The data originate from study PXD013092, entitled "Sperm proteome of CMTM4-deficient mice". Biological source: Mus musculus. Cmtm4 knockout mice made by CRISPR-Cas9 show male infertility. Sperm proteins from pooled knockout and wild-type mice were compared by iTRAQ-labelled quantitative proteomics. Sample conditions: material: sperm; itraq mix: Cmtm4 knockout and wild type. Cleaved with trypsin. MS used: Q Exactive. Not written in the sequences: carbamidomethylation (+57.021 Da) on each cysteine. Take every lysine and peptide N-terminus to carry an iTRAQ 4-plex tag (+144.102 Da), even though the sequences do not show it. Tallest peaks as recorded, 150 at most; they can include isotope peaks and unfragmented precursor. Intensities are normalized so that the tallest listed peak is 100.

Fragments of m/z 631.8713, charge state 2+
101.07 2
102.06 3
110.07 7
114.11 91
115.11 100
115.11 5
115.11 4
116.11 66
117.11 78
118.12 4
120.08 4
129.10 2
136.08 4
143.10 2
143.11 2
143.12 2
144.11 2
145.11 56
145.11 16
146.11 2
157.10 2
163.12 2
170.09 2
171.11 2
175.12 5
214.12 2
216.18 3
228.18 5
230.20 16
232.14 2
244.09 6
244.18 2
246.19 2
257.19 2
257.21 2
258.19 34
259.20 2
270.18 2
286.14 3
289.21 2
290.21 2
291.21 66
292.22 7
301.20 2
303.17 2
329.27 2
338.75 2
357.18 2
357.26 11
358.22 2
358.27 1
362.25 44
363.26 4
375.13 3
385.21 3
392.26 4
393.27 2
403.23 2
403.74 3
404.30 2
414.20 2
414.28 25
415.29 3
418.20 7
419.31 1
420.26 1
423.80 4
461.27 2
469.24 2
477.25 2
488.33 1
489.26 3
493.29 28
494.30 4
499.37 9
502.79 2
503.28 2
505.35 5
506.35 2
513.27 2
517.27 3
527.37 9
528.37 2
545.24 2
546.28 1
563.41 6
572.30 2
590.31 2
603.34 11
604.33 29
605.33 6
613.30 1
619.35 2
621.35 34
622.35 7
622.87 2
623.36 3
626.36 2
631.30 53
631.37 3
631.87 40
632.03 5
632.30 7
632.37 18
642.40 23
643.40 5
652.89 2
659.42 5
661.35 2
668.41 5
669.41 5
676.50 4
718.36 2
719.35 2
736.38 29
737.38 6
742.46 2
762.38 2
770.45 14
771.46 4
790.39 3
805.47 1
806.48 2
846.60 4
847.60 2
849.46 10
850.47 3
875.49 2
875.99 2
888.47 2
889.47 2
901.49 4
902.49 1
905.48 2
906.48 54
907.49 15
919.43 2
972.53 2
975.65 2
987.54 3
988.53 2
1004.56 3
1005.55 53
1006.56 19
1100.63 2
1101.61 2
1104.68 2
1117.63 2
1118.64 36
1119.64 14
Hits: {"IVGLDQMAK": "99%"}
Modified residues: only the fixed ones
Calculated monoisotopic mass: 1261.7308 Da
Explained intensity: 77%
Backbone bonds with an ion: 8 of 8
Observed mass: 1261.728 Da
Order taken from the database: none
Labelled peaks:
115.11  tag reporter
114.11  tag reporter
117.11  tag reporter
116.11  tag reporter
291.21  y1
145.11  cleaved tag
906.48  y7
1005.55  y8
362.25  y2
631.87  precursor^2
258.19  b1
621.35  y4
604.33  y4-17
736.38  y5
493.29  y3
414.28  b3
642.40  b5
1006.56  y8 13C
632.37  precursor^2 13C
230.20  a1
907.49  y7 13C
770.45  b6
603.34  y4-18
357.26  b2
849.46  y6
527.37  b4
499.37  a4
292.22  y1 13C
622.35  y4 13C
244.09  internal-DQ
737.38  y5 13C
605.33  y4-17 13C
643.40  b5 13C
115.11  tag reporter
115.11  tag reporter
363.26  y2 13C
771.46  b6 13C
118.12  tag reporter 13C
901.49  b7
494.30  y3 13C
987.54  y8-18
623.36  y4 13C2
286.14  internal-GLD
385.21  internal-VGLD
375.13  internal-DQM
415.29  b3 13C
850.47  y6 13C
988.53  y8-17
357.18  internal-LDQ
972.53  b8
171.11  internal-GL
329.27  a2
157.10  internal-VG
259.20  b1 13C
129.10  internal-VG-28
888.47  y7-18
146.11  cleaved tag 13C
718.36  y5-18
742.46  a6
270.18  internal-VGL
719.35  y5-17
101.07  immonium Q
503.28  y8^2
528.37  b4 13C
414.20  internal-GLDQ
143.12  internal-GL-28
622.87  precursor-18^2
902.49  b7 13C
358.27  b2 13C